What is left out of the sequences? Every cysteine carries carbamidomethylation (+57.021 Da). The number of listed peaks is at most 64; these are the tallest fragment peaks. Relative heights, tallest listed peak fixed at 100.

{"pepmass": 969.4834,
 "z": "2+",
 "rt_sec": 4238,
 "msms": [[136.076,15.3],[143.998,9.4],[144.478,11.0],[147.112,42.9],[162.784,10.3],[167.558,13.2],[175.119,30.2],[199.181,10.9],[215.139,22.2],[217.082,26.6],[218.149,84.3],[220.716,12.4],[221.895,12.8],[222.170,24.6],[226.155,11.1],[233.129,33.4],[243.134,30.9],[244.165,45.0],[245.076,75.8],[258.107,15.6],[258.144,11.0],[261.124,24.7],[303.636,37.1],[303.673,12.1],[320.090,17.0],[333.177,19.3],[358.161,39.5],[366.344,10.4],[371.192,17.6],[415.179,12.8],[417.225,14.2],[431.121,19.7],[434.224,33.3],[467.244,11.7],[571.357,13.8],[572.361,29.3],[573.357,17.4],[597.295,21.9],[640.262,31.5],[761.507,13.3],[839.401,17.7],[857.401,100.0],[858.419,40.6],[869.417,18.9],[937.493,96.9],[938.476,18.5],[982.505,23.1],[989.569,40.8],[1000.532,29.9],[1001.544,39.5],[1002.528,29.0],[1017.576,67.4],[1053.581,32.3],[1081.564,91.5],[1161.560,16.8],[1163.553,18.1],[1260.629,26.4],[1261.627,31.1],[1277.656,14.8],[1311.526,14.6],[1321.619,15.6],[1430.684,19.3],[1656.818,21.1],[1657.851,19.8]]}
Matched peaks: 147.11 y1 | 218.15 y2 | 333.18 y3 | 434.22 y4 | 857.40 y7 | 417.23 b3 | 869.42 b7 | 982.51 b8 | 1081.56 b9 | 839.40 y7-H2O | 1017.58 b9-CH4SO | 1656.82 b14-CH4SO | 640.26 int PYYTD | 136.08 immonium Y
Possible identities:
1) RM(ox)LPPEELVPYYTDAK (secure, 99%)
Modified residues: oxidation on M2
Chemical formula: C88H136N20O27S
Calculated monoisotopic mass: 1936.9605 Da
Precursor mass error: -4.2 ppm
Share of listed intensity explained: 32%
Backbone bonds with an ion: 8 of 15
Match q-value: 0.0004
Taxon: Homo sapiens
Order not shown by the fragments: R1-L3, P4-E7, P10-Y12

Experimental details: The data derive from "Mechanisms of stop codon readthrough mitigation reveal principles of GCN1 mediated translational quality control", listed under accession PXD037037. Species in the dataset: Caenorhabditis elegans and Homo sapiens. The proteins underwent trypsin digestion. Fragmentation by HCD; spectra measured on Q Exactive HF.